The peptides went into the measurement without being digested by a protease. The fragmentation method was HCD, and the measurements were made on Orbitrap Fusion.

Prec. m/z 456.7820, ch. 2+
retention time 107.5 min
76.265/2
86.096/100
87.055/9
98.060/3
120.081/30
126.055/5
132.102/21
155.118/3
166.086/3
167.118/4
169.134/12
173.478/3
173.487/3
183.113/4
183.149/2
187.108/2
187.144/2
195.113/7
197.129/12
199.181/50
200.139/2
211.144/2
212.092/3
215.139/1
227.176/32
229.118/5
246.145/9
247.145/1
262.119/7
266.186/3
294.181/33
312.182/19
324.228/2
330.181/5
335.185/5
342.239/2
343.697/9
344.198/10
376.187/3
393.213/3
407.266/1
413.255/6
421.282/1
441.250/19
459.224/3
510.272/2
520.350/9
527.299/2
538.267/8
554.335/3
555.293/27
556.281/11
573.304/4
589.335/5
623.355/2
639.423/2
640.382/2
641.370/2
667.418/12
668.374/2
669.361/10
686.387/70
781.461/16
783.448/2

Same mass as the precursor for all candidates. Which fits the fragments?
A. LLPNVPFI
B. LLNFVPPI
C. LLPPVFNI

C fits best. How many b and y ions match? 6 for A, 4 for B and 11 for C.

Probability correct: 0.99
Identified fragments:
86.096 → imm. L/I
87.055 → imm. N
120.081 → imm. F
132.102 → y_1
167.118 → int PP-28
169.134 → int PV-28
183.149 → int LP-28
195.113 → int PP
197.129 → int PV
199.181 → a_2
211.144 → int LP
227.176 → b_2
229.118 → y_2-17
246.145 → y_2
247.145 → int VF
262.119 → int FN
294.181 → int PPV
324.228 → b_3
344.198 → int PVF
376.187 → y_3-17
393.213 → y_3
407.266 → int LPPV
421.282 → b_4
441.250 → int PPVF
520.350 → b_5
555.293 → int PPVFN
589.335 → y_5
639.423 → a_6
667.418 → b_6
669.361 → y_6-17
686.387 → y_6
781.461 → b_7